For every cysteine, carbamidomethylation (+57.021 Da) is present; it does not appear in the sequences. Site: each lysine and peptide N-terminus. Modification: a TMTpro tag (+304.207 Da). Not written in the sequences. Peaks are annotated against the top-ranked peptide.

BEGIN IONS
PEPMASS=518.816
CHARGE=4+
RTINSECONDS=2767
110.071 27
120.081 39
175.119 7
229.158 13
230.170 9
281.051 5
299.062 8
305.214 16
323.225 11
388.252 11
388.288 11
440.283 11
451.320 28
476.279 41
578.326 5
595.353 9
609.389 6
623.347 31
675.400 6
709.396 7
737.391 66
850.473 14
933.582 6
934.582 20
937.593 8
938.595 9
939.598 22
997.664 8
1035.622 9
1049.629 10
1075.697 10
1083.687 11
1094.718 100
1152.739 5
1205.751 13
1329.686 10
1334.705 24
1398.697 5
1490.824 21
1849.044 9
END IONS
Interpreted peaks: 120.08 = F immonium | 305.21 = intact tag | 451.32 = y(1) | 476.28 = b(2) | 595.35 = a(3) | 623.35 = b(3) | 709.40 = a(4) | 737.39 = b(4) | 850.47 = b(5) | 997.66 = y(3) | 1094.72 = y(4) | 1205.75 = y(5)-NH3
Candidate peptides:
- GNFNIQPNKK	99%
Intensity explained: 54%; Neutral mass: 2071.235 Da; Order not fixed by the main ion series: G1-N2, N8-K9

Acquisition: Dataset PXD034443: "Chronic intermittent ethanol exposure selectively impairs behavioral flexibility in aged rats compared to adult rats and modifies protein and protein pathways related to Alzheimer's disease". The sample was taken from Rattus norvegicus. Experimental condition: material: hippocampus; time: young adult (8 weeks old at start); tmt mix: ethanol gavage and water gavage rats; fraction: 18. The protein sample was treated with trypsin for digestion. Instrument = Q Exactive HF.